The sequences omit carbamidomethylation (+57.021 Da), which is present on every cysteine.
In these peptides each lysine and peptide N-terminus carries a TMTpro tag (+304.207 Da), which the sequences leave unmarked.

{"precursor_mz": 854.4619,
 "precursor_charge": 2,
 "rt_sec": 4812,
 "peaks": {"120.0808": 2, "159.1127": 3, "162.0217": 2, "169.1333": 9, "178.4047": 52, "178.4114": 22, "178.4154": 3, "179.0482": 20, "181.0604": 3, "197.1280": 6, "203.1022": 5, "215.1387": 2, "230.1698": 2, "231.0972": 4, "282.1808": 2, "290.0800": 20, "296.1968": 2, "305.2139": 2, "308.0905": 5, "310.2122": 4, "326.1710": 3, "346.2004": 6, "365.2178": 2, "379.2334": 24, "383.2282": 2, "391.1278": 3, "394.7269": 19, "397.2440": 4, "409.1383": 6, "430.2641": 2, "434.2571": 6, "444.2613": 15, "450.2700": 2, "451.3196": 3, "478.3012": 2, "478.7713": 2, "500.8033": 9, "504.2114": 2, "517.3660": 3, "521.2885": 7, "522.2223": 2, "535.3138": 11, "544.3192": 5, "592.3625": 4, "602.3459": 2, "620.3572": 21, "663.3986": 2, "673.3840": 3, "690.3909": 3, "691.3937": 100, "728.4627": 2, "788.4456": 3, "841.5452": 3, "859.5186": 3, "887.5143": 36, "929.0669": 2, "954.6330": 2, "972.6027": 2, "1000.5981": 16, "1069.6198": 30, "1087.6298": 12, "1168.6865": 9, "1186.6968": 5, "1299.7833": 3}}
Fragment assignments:
ion	m/z
y1 +C	179.05
y2 +E	308.09
y3 +T	409.14
y4 +L	522.22
b1 +E	434.26
b2 +S	521.29
b3 +V	620.36
b4 +A	691.39
b5 +P	788.45
b6 +V	887.51
b7 +L	1000.60
b8 +S	1087.63
b9 +V	1186.70
b10 +L	1299.78
y2-H2O	290.08
y3-H2O	391.13
y4-H2O	504.21
b3-H2O	602.35
b4-H2O	673.38
b8-H2O	1069.62
b9-H2O	1168.69
a3	592.36
a4	663.40
a6	859.52
a7	972.60
int PV-CO	169.13
int PV	197.13
int TE-CO	203.10
int LT	215.14
int TE	231.10
int PVL	310.21
int PVLS	397.24
intact tag	305.21
Candidate peptides:
#1 ESVAPVLSVLTEC | 99%
Calculated monoisotopic mass: 1706.9085 Da | Mass error: +0.4 ppm | Matched intensity: 62% | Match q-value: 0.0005 | Protein: Chaperone Ric-8A (RIC8A, Q9NPQ8) | Organism: Homo sapiens | Measured neutral mass: 1706.909 Da

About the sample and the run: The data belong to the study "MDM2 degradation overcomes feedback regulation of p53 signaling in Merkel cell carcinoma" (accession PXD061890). The sample was sourced from Homo sapiens. The digest was prepared with trypsin. How were the spectra acquired? On Orbitrap Fusion Lumos, using HCD.